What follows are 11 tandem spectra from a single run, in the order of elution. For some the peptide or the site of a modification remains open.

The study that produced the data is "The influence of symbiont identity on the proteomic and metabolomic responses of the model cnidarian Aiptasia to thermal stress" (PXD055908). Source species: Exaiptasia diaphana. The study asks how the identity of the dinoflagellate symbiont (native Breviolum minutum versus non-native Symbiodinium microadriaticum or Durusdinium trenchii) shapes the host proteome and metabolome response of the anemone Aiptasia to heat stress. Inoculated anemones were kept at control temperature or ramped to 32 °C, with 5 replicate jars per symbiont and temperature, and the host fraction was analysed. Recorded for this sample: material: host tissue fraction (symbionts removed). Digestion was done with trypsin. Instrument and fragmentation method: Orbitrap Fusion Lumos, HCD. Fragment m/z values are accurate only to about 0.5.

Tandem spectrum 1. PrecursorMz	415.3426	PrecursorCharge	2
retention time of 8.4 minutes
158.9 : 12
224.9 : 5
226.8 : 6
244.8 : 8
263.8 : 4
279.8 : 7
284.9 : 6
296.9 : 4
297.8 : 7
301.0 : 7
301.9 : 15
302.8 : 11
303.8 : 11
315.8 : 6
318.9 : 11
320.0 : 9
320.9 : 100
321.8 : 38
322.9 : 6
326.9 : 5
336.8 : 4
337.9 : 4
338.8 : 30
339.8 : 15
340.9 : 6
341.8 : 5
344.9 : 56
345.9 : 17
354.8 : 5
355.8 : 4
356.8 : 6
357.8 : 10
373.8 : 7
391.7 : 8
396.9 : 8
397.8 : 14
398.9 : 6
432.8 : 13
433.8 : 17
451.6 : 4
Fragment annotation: -
Suggested sequence: unassigned
Measured neutral mass: 828.671 Da

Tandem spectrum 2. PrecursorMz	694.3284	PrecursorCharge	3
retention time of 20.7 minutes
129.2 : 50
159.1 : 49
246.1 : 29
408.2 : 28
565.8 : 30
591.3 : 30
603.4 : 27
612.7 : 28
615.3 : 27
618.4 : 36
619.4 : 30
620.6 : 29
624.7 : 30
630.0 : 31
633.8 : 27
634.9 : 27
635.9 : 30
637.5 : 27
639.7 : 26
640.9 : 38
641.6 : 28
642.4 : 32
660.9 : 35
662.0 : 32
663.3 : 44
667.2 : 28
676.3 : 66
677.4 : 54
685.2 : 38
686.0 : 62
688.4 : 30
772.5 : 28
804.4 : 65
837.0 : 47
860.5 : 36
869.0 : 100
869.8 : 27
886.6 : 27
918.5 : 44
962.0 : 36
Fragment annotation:
- 129.2: y1-H2O
- 159.1: b2
- 246.1: b3
- 565.8: y9++
- 612.7: y15+++
- 630.0: y10++
- 660.9: y17+++
- 676.3: b7
- 688.4: precursor-H2O+++
- 804.4: y13++
- 869.0: y14++
- 918.5: y15++
- 962.0: y16++
Suggested sequence: TGSVESDFKHADQM(ox)KQEK 90%
Monoisotopic mass: 2079.9531 Da; Measured neutral mass: 2079.963 Da

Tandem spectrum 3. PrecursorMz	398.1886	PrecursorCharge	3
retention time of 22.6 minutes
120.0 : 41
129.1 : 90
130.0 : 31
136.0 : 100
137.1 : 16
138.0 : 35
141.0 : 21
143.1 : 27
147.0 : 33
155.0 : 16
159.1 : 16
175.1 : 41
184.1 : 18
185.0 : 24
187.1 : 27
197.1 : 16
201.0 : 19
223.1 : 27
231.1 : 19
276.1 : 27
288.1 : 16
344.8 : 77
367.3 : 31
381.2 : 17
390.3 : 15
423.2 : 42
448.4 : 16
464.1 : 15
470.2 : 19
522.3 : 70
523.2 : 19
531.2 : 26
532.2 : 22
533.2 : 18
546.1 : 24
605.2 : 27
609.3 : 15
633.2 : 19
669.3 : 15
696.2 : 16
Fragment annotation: -
Suggested sequence: unassigned
Measured neutral mass: 1191.544 Da

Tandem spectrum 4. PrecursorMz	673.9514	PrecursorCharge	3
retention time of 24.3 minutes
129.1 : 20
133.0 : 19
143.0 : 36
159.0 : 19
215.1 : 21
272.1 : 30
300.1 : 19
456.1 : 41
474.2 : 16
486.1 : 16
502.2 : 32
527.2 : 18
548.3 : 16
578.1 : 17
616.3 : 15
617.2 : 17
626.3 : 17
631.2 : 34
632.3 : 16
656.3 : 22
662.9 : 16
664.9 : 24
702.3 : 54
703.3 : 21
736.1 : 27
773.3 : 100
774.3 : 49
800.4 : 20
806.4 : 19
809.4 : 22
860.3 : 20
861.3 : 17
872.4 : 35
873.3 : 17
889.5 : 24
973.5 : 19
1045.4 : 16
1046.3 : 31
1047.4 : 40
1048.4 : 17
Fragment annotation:
- 129.1: y1-H2O
- 215.1: a2
- 617.2: y10++
- 631.2: y15+++
- 664.9: b10++
- 800.4: y13-H2O++
- 806.4: y7
- 809.4: y13++
- 889.5: y14++
Suggested sequence: ELC(cam)EQQC(cam)EHNQGIC(cam)SK 70%
Measured neutral mass: 2018.832 Da

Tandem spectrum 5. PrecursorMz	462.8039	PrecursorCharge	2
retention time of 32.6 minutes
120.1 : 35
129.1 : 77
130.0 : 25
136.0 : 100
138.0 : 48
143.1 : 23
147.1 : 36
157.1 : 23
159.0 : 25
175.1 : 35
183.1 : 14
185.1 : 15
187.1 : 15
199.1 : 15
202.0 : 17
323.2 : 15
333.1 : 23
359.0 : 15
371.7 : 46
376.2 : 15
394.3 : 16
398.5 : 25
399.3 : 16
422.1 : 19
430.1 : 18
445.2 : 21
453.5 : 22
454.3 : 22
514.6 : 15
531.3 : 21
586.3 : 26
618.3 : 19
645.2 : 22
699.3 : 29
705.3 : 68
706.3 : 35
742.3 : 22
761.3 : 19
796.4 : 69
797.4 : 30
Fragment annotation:
- 157.1: y1-H2O
- 175.1: y1
- 586.3: y5
- 699.3: y6
- 796.4: y7
- 797.4: y7 isotope
Suggested sequence: KPIAINIR 75%
Measured neutral mass: 923.593 Da

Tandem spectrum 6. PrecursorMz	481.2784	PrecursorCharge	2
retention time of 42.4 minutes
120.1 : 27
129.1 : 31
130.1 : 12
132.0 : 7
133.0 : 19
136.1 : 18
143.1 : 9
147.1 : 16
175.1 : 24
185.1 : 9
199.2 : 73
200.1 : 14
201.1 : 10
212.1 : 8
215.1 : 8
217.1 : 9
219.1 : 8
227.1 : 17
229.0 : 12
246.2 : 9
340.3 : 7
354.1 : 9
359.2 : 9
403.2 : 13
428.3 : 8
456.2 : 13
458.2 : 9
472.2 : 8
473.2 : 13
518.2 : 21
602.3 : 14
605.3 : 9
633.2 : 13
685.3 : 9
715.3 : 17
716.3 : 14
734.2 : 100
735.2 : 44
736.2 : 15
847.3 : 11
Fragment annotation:
- 120.1: imm. F
- 129.1: y1-H2O
- 147.1: y1
- 212.1: b2-NH3
- 229.0: b2
- 246.2: y2
- 340.3: b3-NH3
- 359.2: y3
- 458.2: y4
- 472.2: precursor-H2O++
- 605.3: y5
Suggested sequence: NNQFVLVK 99%
Monoisotopic mass: 960.5393 Da; Measured neutral mass: 960.542 Da

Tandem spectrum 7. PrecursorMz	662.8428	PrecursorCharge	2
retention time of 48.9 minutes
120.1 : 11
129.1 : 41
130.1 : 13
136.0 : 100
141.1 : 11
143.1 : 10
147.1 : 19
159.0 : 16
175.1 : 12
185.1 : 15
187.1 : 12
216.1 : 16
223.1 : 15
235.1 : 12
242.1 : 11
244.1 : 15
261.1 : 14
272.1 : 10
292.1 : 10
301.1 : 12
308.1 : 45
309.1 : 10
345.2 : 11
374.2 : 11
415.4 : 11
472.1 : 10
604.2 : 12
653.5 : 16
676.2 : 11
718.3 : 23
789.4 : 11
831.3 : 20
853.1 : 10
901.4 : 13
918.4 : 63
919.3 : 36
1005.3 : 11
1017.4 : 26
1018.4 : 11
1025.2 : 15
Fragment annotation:
- 129.1: y1-H2O
- 136.0: imm. Y
- 147.1: y1
- 244.1: y2-NH3
- 261.1: y2
- 308.1: b3
- 374.2: y3
- 604.2: y5
- 718.3: y6
- 831.3: y7
- 901.4: y8-NH3
- 918.4: y8
- 919.3: y8 isotope
- 1017.4: y9
- 1018.4: y9 isotope
Suggested sequence: SGYVSLNTELNK 99%
Monoisotopic mass: 1323.6670 Da; Measured neutral mass: 1323.671 Da

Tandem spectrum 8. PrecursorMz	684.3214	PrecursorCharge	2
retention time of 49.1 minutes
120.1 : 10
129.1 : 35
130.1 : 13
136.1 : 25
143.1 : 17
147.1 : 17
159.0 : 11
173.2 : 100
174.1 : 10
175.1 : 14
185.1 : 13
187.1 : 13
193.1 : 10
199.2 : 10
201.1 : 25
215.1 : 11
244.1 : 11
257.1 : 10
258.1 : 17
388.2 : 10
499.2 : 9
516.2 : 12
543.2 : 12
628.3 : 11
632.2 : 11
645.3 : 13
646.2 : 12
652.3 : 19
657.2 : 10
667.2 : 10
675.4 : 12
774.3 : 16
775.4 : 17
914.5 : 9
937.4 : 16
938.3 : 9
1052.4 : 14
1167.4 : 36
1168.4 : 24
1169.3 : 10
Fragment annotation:
- 129.1: y1-H2O
- 136.1: imm. Y
- 147.1: y1
- 173.2: a2
- 201.1: b2
- 257.1: y2-H2O
- 258.1: y2-NH3
- 388.2: y3
- 499.2: y4-NH3
- 516.2: y4
- 628.3: y5-NH3
- 645.3: y5
- 675.4: precursor-H2O++
- 774.3: y6
- 937.4: y7
- 938.3: y7 isotope
- 1052.4: y8
- 1167.4: y9
- 1168.4: y9 isotope
Suggested sequence: SIDDYEEQLQK 99%
Monoisotopic mass: 1366.6252 Da; Measured neutral mass: 1366.628 Da

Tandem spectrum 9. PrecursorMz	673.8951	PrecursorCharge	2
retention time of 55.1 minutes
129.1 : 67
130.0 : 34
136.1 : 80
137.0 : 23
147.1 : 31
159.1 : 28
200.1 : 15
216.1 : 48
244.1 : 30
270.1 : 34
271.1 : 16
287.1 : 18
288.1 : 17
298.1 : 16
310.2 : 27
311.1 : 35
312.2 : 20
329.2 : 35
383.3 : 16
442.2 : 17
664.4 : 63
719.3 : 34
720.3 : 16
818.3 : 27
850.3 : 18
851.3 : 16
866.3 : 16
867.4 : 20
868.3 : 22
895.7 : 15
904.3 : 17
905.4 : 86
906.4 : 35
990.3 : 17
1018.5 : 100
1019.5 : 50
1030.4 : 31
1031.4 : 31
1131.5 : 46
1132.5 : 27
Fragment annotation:
- 216.1: b2
- 311.1: b3-H2O
- 329.2: b3
- 442.2: b4
- 719.3: y6
- 720.3: y6 isotope
- 818.3: y7
- 905.4: y8
- 906.4: y8 isotope
- 1018.5: y9
- 1019.5: y9 isotope
- 1131.5: y10
- 1132.5: y10 isotope
Suggested sequence: SKILSVVNFSPR 90%
Monoisotopic mass: 1345.7718 Da; Measured neutral mass: 1345.776 Da

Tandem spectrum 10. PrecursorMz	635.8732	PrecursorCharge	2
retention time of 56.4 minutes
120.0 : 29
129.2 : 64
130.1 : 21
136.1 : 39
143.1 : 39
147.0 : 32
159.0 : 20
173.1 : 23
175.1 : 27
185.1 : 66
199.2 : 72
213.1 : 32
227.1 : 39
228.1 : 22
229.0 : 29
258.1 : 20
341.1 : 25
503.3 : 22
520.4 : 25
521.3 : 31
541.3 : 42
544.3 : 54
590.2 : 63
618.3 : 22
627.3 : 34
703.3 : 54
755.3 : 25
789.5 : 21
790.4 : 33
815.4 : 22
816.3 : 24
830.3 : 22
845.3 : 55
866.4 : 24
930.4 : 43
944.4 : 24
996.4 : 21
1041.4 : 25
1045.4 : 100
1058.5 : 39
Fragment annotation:
- 147.0: y1
- 185.1: a2
- 213.1: b2
- 341.1: b3
- 503.3: y4
- 590.2: y5
- 703.3: y6
- 816.3: y7
- 930.4: y8
- 1041.4: y9-NH3
- 1058.5: y9
Suggested sequence: IVQNLISENLK 99%
Monoisotopic mass: 1269.7293 Da; Measured neutral mass: 1269.732 Da

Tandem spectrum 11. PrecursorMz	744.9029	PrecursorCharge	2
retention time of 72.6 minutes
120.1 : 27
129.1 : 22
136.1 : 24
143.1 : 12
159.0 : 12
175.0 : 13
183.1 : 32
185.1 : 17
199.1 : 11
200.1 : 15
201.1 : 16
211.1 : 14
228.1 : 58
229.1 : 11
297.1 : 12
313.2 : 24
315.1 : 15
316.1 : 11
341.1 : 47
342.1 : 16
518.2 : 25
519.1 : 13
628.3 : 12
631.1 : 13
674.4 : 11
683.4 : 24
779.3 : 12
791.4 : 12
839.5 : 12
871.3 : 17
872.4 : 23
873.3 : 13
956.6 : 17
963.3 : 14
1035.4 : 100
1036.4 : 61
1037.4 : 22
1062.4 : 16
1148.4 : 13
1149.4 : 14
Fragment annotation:
- 120.1: imm. F
- 129.1: b2 or y1-H2O
- 200.1: a3
- 228.1: b3
- 313.2: a4
- 341.1: b4
- 518.2: y4
- 791.4: y7
- 1035.4: y9
- 1036.4: y9 isotope
- 1148.4: y10
Suggested sequence: GAVIIPFSGELEEK 90%
Monoisotopic mass: 1487.7872 Da; Measured neutral mass: 1487.791 Da